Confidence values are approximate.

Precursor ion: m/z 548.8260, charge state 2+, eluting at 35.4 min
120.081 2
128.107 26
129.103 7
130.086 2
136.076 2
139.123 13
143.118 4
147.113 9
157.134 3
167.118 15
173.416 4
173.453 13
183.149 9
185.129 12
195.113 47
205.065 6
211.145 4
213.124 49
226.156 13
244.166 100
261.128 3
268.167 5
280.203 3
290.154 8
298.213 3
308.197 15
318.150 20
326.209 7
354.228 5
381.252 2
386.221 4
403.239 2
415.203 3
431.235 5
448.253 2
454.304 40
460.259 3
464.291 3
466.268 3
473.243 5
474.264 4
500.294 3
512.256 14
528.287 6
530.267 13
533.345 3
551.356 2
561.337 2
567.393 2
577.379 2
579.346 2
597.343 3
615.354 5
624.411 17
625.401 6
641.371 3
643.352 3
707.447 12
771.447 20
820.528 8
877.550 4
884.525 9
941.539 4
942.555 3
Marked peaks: y(1) +K 147.113 | y(2) +P 244.166 | y(4) +PI 454.304 | y(5) +I 567.393 | y(6) +G 624.411 | y(7) +M[+15.9949] 771.447 | y(7)++ 386.221 | y(8) +I 884.525 | y(9) +G 941.539 | b(2) +[+42.0106]-IG 213.124 | b(3) +I 326.209 | b(4) +M[+15.9949] 473.243 | b(5) +G 530.267 | b(6) +I 643.352 | y(1)-H2O 129.103 | y(1)-NH3 130.086 | y(2)-H2O 226.156 | y(7)-CH4SO 707.447 | y(7)-CH4SO++ 354.228 | y(8)-CH4SO 820.528 | y(9)-CH4SO 877.550 | b(2)-H2O 195.113 | b(3)-H2O 308.197 | b(5)-CH4SO 466.268 | b(5)-H2O 512.256 | a(1) 128.107 | a(2) 185.129 | a(3) 298.213 | a(6) 615.354 | internal IP-CO 183.149 | internal M[+15.9949]G 205.065 | internal IP 211.145 | internal IM[+15.9949] 261.128 | internal GIP 268.167 | internal GIM[+15.9949] 318.150 | internal GIPI 381.252 | internal M[+15.9949]GIP 415.203 | internal IM[+15.9949]GI 431.235
Sequence: [+42.0106]-IGIM[+15.9949]GIPIPK, probability 0.90
Modified residues: acetylation on the N-terminus and oxidation on M4
Calculated monoisotopic mass: 1095.6362 Da
Error: +1.1 ppm
Matched intensity: 82%
Protein match: Acyl-CoA dehydrogenase, C-terminal domain protein (bcd2, D5RDU9)
Position in protein: 48-57
Measured neutral mass: 1095.637 Da
Residues whose order the peaks leave open: P7-I8

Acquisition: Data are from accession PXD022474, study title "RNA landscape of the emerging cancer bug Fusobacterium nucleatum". The sample was prepared from Fusobacterium nucleatum subsp. nucleatum ATCC 23726. The sample: strain: ATCC 23726. The digesting enzyme was trypsin. The instrument in this experiment was Orbitrap Fusion; ions were fragmented by HCD.